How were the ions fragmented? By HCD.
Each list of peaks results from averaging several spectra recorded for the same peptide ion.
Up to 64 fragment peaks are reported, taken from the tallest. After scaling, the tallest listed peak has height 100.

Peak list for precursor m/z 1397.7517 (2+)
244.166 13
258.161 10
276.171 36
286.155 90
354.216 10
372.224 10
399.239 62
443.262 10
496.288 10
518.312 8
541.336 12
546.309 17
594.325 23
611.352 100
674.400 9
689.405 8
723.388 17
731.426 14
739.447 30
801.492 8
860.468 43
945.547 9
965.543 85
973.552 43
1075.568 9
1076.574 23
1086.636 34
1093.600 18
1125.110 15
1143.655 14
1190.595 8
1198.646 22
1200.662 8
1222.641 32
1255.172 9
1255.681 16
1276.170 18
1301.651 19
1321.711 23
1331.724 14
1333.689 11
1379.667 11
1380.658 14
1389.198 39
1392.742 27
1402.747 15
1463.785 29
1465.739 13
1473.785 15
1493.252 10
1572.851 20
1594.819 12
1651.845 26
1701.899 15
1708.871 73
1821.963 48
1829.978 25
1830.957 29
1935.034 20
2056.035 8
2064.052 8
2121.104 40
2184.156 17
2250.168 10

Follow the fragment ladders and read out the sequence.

For precursor m/z 1397.7517 and charge 2+: neutral mass 2793.489 Da.

y ions in order from the C-terminus, measured from water plus a proton (19.018):
y2 244.166: +225.148 = a mass that would fit K + P
y3 372.224: +128.058 = Q
y4 443.262: +71.038 = A
y6 611.352: +168.090 = a mass that would fit A + P
y7 739.447: +128.095 = K
y9 965.543: +226.096 = a mass that would fit E + P
y10 1093.600: +128.057 = Q
y11 1222.641: +129.041 = E
y12 1321.711: +99.070 = V
y13 1392.742: +71.031 = A
y14 1463.785: +71.043 = A
y15 1594.819: +131.034 = M
y16 1651.845: +57.026 = G
y17 1708.871: +57.026 = G
y18 1821.963: +113.092 = L/I
y19 1935.034: +113.071 = L/I
y? 2121.104: +186.070 = a mass that would fit W, or A + D, or E + G
End of the y ladder to MH+: 673.39 = a stretch of undetermined residues

From the N-terminus, the b series, with one proton (1.007) as its origin:
b2 286.155: +285.148 = a mass that would fit E + R, or V + W
b3 399.239: +113.084 = L/I
b4 546.309: +147.070 = F
b5 674.400: +128.091 = K
b6 731.426: +57.026 = G
b7 860.468: +129.042 = E
b8 973.552: +113.084 = L/I
b9 1086.636: +113.084 = L/I
b10 1143.655: +57.019 = G
b12 1331.724: +188.069 = a mass that would fit G + M, or S + T
b13 1402.747: +71.023 = A
b14 1473.785: +71.038 = A
b15 1572.851: +99.066 = V
b16 1701.899: +129.048 = E
b17 1829.978: +128.079 = Q
b? 2184.156: +354.178 = a stretch of undetermined residues

Together the steps give [gap 285.148]LFKGELLGGMAAVEQ[gap 226.096]K[gap 168.090]AQ[gap 225.148], with each open stretch written as its mass. Each L may be isoleucine.

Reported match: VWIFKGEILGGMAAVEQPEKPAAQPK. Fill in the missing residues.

VW accounts for the 285.148 gap (calc. 285.148).
PE accounts for the 226.096 gap (calc. 226.095).
PA accounts for the 168.090 gap (calc. 168.090).
PK accounts for the 225.148 gap (calc. 225.148).
Whole peptide: calculated 2793.489 Da, measured 2793.489.

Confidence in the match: 99%
Ion assignments: 611.35 y6, 286.16 b2, 965.54 y9, 1708.87 y17, 399.24 b3, 1821.96 y18, 860.47 b7, 973.55 b8, 2121.10 y21, 276.17 FK internal, 1086.64 b9, 1222.64 y11, 739.45 y7, 1830.96 b17 M+1, 1463.79 y14, 1392.74 y13, 1651.85 y16, 1829.98 b17, 1321.71 y12, 1076.57 y10-NH3, 594.33 y6-NH3, 1198.65 y23++, 1572.85 b15, 1935.03 y19, 1276.17 b24++, 1093.60 y10, 2184.16 b20, 723.39 y14-H2O++, 546.31 b4, 1255.68 y24++ M+1, 1125.11 y22++, 1402.75 b13, 1473.79 b14, 1701.90 b16, 731.43 b6, 1331.72 b12, 1143.66 b10, 244.17 y2, 1594.82 y15, 354.22 y3-H2O, 258.16 a2, 443.26 y4, 372.22 y3, 1255.17 y24++, 945.55 a8, 674.40 b5, 2056.04 b19, 518.31 a4